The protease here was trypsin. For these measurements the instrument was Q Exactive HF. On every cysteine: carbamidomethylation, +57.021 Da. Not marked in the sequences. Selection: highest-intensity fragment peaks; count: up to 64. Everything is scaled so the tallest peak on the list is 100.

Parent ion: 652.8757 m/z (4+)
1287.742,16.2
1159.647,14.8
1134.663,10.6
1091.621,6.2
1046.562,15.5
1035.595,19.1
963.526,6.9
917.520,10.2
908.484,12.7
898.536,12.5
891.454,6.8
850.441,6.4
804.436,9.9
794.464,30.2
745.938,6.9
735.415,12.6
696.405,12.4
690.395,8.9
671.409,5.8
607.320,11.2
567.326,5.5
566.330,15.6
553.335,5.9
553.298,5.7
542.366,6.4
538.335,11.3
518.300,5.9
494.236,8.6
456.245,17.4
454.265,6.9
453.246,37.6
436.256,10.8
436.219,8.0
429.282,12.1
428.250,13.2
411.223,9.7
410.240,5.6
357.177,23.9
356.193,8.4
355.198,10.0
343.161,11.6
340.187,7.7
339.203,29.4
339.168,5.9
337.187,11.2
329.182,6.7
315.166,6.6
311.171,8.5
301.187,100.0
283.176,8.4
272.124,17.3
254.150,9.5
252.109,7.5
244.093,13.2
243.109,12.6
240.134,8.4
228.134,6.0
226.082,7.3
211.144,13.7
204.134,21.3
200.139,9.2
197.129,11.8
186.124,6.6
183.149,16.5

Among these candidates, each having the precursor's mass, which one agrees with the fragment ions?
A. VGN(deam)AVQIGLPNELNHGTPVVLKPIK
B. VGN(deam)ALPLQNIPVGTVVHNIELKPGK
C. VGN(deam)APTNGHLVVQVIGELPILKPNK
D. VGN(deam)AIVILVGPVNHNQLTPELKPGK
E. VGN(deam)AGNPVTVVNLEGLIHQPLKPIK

The answer is VGN(deam)ALPLQNIPVGTVVHNIELKPGK, option B.

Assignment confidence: 0.95
Assigned peaks:
m/z 204.134: y2
m/z 301.187: y3
m/z 429.282: y4
m/z 542.366: y5
m/z 671.409: y6
m/z 898.536: y8
m/z 1035.595: y9
m/z 518.300: y9^2
m/z 1134.663: y10
m/z 696.405: y13^2
m/z 745.938: y14^2
m/z 794.464: y15^2
m/z 272.124: b3
m/z 343.161: b4
m/z 456.245: b5
m/z 553.298: b6
m/z 908.484: b9
m/z 186.124: y2-18
m/z 283.176: y3-18
m/z 891.454: b9-17
m/z 315.166: a4
m/z 428.250: a5
m/z 244.093: GN(deam)A internal
m/z 254.150: PVG internal
m/z 339.168: NIE-18 internal
m/z 339.203: PLQ internal
m/z 355.198: PVGT internal
m/z 356.193: LQN internal
m/z 357.177: NIE internal
m/z 453.246: PLQN internal
m/z 454.265: PVGTV internal
m/z 494.236: HNIE internal
m/z 553.335: PVGTVV internal
m/z 566.330: PLQNI internal